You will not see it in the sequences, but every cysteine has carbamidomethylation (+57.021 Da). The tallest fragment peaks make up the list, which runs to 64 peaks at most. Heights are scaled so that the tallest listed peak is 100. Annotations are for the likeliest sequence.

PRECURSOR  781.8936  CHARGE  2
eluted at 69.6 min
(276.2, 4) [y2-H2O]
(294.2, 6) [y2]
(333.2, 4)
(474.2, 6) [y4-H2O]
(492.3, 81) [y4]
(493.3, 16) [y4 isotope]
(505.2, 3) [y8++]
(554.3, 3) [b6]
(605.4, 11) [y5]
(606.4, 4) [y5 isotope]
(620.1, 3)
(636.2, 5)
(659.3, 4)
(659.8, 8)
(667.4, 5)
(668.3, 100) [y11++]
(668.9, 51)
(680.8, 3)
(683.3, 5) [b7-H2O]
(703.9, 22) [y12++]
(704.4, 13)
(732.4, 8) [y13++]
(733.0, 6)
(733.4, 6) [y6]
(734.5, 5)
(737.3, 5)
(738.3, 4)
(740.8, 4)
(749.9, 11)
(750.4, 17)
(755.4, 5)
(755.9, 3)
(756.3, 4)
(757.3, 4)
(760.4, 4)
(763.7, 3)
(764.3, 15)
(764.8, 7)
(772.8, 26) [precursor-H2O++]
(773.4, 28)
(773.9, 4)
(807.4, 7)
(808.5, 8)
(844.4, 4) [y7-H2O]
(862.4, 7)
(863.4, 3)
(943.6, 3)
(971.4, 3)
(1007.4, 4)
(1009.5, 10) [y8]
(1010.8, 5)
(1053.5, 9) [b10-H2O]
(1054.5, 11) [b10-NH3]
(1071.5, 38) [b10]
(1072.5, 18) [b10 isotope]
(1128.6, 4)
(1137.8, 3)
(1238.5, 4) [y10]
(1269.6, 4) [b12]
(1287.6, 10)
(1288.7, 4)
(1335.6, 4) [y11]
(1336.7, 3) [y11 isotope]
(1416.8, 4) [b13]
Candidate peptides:
1. VGAPTQM(ox)EQLPTFK (0.99)
Chemical formula: C69H111N17O22S | Theoretical neutral mass: 1561.7810 Da | Precursor error: -5.4 ppm | Matched intensity: 59% | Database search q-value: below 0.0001 | Source protein: Serine/threonine protein phosphatase 2A regulatory subunit (AB1Y20_015384, A0AB34K0Q9) | Taxon: Prymnesium parvum | Neutral mass: 1561.773 Da

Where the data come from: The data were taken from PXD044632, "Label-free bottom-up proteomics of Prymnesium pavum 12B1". Sampled organism(s): Prymnesium parvum. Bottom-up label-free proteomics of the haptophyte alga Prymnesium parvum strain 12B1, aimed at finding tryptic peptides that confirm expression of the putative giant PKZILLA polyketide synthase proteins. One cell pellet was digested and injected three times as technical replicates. Experimental condition: strain: 12B1; material: lyophilized cell pellet; extract: tryptic peptides (urea/SDS lysate). The proteins had been digested by trypsin. The measurements used Orbitrap Fusion as the mass spectrometer and CID for fragmentation. Fragment tolerance: 0.5 m/z.